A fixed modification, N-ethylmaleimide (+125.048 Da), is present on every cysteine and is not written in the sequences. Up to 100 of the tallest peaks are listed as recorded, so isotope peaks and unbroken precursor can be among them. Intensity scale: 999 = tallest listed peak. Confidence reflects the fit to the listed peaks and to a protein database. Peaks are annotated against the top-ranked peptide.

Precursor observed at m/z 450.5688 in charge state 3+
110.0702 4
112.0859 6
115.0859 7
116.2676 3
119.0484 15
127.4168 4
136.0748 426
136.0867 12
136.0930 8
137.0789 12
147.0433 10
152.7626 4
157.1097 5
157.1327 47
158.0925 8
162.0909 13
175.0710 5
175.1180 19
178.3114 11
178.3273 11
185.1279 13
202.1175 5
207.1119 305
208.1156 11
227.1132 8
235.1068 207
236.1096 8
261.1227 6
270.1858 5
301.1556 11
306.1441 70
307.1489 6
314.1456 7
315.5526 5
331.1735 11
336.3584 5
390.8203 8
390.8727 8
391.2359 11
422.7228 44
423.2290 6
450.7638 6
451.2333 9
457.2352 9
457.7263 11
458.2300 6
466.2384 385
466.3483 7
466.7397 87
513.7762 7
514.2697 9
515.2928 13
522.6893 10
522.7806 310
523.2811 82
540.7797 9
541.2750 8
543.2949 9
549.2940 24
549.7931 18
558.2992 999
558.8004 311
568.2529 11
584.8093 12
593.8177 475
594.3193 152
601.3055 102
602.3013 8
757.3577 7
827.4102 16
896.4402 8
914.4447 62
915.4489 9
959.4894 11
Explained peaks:
m/z 175.1180: y1+ +R
m/z 601.3055: y6+
m/z 301.1556: y6++
m/z 422.7228: y8++ +SR
m/z 466.2384: y9++ +S
m/z 522.7806: y10++ +I
m/z 558.2992: y11++ +A
m/z 593.8177: y12++ +A
m/z 235.1068: b2+ +YA
m/z 306.1441: b3+ +A
m/z 157.1097: y1-H2O+
m/z 158.0925: y1-NH3+
m/z 827.4102: y8-NH3+
m/z 914.4447: y9-NH3+
m/z 457.2352: y9-H2O++
m/z 457.7263: y9-NH3++
m/z 513.7762: y10-H2O++
m/z 514.2697: y10-NH3++
m/z 549.2940: y11-H2O++
m/z 584.8093: y12-H2O++
m/z 207.1119: a2+
m/z 157.1327: internal AI-CO
m/z 175.0710: internal SS
m/z 185.1279: internal AI
m/z 331.1735: internal SSR
m/z 112.0859: immonium R-NH3
m/z 136.0748: immonium Y
m/z 137.0789: immonium Y 13C
m/z 208.1156: a2+ 13C
m/z 236.1096: b2+ 13C
m/z 307.1489: b3+ 13C
m/z 458.2300: y9-NH3++ 13C
m/z 466.7397: y9++ 13C
m/z 523.2811: y10++ 13C
m/z 549.7931: y11-H2O++ 13C
m/z 558.8004: y11++ 13C
m/z 594.3193: y12++ 13C
m/z 915.4489: y9-NH3+ 13C
Top hit: YAAISSRPGQSGR
Confidence: 99%
Calculated mass: 1348.6848 Da
Error: -0.1 ppm
Explained intensity: 94%
Backbone bonds with an ion: 7 of 12
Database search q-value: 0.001
Observed mass: 1348.685 Da
Stretches of unproven order: S6-R7, P8-G12

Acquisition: The study covers Yarrowia lipolytica and Rhodotorula toruloides. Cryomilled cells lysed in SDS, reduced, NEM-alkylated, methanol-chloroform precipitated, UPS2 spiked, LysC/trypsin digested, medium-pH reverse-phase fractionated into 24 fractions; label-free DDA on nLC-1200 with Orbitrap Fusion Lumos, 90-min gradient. Conditions of this sample: strain: IFO0880; material: cells; method: label-free data-dependent acquisition, Orbitrap Fusion Lumos. Digestion protease: trypsin. Ions fragmented via HCD.